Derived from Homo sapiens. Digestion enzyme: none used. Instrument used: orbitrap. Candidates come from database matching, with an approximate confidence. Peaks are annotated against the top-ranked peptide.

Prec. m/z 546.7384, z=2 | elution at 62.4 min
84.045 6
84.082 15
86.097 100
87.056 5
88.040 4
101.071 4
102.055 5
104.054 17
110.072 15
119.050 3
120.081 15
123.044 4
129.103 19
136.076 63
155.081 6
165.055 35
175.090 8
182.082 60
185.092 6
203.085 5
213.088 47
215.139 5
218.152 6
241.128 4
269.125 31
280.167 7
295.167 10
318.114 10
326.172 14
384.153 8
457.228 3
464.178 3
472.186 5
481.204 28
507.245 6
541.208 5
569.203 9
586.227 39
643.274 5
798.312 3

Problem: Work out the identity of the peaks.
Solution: 86.097 immonium L/I, 87.056 immonium N, 88.040 immonium D, 104.054 immonium M, 136.076 immonium Y, 155.081 PG internal, 175.090 a2, 182.082 y1, 185.092 DP-CO internal, 203.085 b2, 213.088 DP internal, 269.125 PGN internal, 295.167 y2, 318.114 b3, 326.172 PDL internal, 384.153 DPGN internal, 472.186 b5, 481.204 PGNPD internal, 507.245 y4, 569.203 b6-NH3, 586.227 b6, 798.312 b8

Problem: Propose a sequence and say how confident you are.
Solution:
1. MADPGNPDLY 99%